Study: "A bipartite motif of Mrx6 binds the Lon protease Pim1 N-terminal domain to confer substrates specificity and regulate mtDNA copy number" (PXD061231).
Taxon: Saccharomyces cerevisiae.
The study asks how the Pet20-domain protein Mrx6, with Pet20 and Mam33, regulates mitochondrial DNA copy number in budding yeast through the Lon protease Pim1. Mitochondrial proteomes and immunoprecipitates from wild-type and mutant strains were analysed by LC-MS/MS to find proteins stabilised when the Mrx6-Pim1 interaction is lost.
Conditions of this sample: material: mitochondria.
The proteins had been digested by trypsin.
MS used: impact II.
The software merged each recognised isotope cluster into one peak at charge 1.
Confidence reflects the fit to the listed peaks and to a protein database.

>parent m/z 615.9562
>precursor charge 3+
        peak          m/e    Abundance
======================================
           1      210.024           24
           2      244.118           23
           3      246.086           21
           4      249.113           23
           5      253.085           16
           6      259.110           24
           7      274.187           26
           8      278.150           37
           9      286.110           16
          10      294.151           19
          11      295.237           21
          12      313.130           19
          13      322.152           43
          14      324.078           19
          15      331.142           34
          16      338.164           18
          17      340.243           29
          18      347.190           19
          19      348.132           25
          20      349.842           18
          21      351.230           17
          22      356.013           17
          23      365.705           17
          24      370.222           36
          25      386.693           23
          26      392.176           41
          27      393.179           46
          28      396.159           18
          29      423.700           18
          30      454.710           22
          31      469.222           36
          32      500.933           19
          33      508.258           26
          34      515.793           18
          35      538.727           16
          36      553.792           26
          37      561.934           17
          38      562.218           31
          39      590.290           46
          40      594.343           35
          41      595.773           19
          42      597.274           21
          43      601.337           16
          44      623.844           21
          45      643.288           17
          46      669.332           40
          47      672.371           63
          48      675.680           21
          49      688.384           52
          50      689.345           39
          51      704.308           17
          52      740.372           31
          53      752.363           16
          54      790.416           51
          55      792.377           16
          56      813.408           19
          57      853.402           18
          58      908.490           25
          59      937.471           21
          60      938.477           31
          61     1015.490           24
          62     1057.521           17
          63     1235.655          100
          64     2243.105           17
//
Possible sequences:
1) SSGC(+57.02)TPIQFQALYDMK (0.90)
Modified residues: carbamidomethylation on C4; Calculated monoisotopic mass: 1844.8437 Da; Mass error: +1.7 ppm; Bonds covered: 5 of 15; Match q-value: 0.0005; Protein's organism: Saccharomyces cerevisiae; Residues the ladder does not order: S1-Q8, F9-Q10, L12-Y13, M15-K16
Marked peaks: y2 = 278.150, y3 = 393.179, y8++ = 508.258, y5 = 669.332, y6 = 740.372, y8 = 1015.490